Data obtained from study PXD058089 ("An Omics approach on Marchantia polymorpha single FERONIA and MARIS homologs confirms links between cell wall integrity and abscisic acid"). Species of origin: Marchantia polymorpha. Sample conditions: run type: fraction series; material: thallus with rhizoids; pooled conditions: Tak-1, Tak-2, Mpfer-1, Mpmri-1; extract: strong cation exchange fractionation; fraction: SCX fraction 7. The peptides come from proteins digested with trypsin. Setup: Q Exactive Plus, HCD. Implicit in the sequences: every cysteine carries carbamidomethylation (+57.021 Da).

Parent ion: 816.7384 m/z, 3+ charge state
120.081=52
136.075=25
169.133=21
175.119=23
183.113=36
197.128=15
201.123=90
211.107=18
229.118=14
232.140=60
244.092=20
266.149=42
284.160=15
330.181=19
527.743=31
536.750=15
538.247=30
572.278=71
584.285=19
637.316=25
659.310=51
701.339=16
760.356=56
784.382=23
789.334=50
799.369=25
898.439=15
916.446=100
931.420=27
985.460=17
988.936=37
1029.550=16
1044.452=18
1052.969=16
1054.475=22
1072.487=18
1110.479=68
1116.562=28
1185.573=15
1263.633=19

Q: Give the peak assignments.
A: 175.119: y1+ +R, 232.140: y2+ +G, 572.278: y5+ +PQD, 659.310: y6+ +S, 760.356: y7+ +T, 916.446: y9+ +VG, 1116.562: y11+ +SL, 1263.633: y12+ +F, 789.334: b8+, 985.460: b10+ +PV, 1072.487: b11+ +S, 536.750: b11++, 1185.573: b12+ +I, 799.369: y8-H2O+, 898.439: y9-H2O+, 1054.475: b11-H2O+, 527.743: b11-H2O++, 584.285: b12-H2O++, 701.339: b14-H2O++, 169.133: int(PV-CO), 183.113: int(SI-H2O), 197.128: int(PV), 201.123: int(SI), 244.092: int(QD), 266.149: int(PVS-H2O), 284.160: int(PVS), 120.081: Imm-F

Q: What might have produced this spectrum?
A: GTSKDDNAPVSIFSLVGTSPQDGR, 99%

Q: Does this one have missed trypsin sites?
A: The sequence shows 1: after K4.

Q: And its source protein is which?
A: Protein kinase domain-containing protein (MARPO_0025s0051, A0A2R6XB84), residues 38 to 61.